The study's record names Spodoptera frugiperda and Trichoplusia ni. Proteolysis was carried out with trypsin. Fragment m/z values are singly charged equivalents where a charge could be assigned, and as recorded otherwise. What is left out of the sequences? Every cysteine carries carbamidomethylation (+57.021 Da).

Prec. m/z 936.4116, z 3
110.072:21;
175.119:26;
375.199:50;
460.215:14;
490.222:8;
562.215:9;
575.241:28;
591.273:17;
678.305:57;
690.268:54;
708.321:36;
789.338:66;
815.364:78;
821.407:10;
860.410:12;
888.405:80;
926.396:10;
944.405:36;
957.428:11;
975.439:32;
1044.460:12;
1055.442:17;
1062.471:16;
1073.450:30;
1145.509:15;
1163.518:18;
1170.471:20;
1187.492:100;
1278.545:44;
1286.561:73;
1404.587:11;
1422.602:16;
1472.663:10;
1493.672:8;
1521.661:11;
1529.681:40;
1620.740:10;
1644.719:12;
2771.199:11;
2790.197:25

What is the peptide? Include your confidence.
SRTDDDVVSSTN[Deamidated]GSVVNEEHSTDAER (confidence 99%)

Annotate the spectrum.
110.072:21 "imm H";
175.119:26 "y1";
375.199:50 "y3";
460.215:14 "b4";
490.222:8 "y4";
562.215:9 "?";
575.241:28 "b5";
591.273:17 "y5";
678.305:57 "y6";
690.268:54 "b6";
708.321:36 "?";
789.338:66 "b7";
815.364:78 "y7";
821.407:10 "?";
860.410:12 "a8";
888.405:80 "b8";
926.396:10 "y8-H2O";
944.405:36 "y8";
957.428:11 "b9-H2O";
975.439:32 "b9";
1044.460:12 "b10-H2O";
1055.442:17 "y9-H2O";
1062.471:16 "b10";
1073.450:30 "y9";
1145.509:15 "b11-H2O";
1163.518:18 "b11";
1170.471:20 "y10-NH3";
1187.492:100 "y10";
1278.545:44 "b12";
1286.561:73 "y11";
1404.587:11 "b14-H2O";
1422.602:16 "b14";
1472.663:10 "y13";
1493.672:8 "a15";
1521.661:11 "b15";
1529.681:40 "y14";
1620.740:10 "b16";
1644.719:12 "y15";
2771.199:11 "?";
2790.197:25 "?"